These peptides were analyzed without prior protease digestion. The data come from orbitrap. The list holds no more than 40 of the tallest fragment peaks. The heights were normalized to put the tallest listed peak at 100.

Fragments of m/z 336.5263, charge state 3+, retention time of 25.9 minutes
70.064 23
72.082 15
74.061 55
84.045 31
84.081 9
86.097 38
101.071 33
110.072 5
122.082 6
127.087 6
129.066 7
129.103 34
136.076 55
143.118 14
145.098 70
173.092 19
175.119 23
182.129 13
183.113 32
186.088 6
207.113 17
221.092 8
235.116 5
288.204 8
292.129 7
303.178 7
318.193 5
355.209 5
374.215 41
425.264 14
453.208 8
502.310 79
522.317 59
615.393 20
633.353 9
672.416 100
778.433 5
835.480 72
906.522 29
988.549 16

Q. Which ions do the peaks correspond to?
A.
175.119 → y1 +R
303.178 → y2 +Q
374.215 → y3 +A
502.310 → y4 +K
615.393 → y5 +I
672.416 → y6 +G
835.480 → y7 +Y
906.522 → y8 +A
173.092 → b2 +TA
74.061 → a1
145.098 → a2
221.092 → internal-YG
292.129 → internal-AYG
84.045 → imm. Q-NH3
84.081 → imm. K-NH3
86.097 → imm. L/I
101.071 → imm. Q
136.076 → imm. Y

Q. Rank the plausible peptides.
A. TAYGIKAQR (99%)

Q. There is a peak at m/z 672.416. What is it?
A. Ion: y6. m/z: 672.416. Corresponds to the last 6 residues (GIKAQR), charge 1+.

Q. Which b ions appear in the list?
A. b2.

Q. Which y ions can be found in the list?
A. y1, y2, y3, y4, y5, y6, y7 and y8.

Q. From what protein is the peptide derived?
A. DNA repair protein RAD51 homolog 2 (RAD51B, O15315), residues 66 to 74.